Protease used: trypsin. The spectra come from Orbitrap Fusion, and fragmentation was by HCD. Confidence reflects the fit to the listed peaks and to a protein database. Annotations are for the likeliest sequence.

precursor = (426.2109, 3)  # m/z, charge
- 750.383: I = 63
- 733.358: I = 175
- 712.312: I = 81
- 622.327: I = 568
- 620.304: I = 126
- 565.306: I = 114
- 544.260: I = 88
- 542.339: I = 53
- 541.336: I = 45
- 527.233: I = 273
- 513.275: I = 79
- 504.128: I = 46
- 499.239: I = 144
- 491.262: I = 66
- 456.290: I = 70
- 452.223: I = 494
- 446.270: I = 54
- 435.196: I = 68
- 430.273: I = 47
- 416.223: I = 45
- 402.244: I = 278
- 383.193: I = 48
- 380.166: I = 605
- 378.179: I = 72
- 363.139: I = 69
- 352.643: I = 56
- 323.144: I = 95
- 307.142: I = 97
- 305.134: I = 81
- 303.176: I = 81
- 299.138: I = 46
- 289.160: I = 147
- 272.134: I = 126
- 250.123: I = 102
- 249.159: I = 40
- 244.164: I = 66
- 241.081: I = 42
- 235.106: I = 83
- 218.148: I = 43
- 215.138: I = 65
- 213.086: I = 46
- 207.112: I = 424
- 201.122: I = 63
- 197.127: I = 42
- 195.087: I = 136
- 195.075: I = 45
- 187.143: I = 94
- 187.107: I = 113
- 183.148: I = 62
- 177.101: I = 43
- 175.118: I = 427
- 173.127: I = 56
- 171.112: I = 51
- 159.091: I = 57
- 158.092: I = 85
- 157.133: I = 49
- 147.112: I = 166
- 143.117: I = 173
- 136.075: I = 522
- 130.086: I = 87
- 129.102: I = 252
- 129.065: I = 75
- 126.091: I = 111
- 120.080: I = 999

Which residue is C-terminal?
R, arginine.

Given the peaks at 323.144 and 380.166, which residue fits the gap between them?
Gap: 57.022 | Match: glycine (G) | Residue mass: 57.021

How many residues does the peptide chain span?
Length: 11 residues.

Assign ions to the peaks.
y1 +R at 175.118, y2 +N at 289.160, y3 +Y at 452.223, y4 +L at 565.306, y5 +G at 622.327, y6 +Q at 750.383, b2 +HG at 195.087, b3 +Q at 323.144, b4 +G at 380.166, b5 +F at 527.233, b7 +QG at 712.312, y1-NH3 at 158.092, y2-NH3 at 272.134, y3-NH3 at 435.196, y6-NH3 at 733.358, b3-H2O at 305.134, b4-NH3 at 363.139, a5 at 499.239, int GL-CO at 143.117, int GL at 171.112, immonium F at 120.080, immonium Y at 136.075

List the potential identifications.
HGQGFQGLYNR
Conf.: 99%

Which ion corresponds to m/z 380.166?
Identity of m/z 380.166: b4 - the first 4 residues (HGQG), charge 1+.

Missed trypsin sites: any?
Count: 0.

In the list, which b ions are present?
b2, b3, b4, b5 and b7.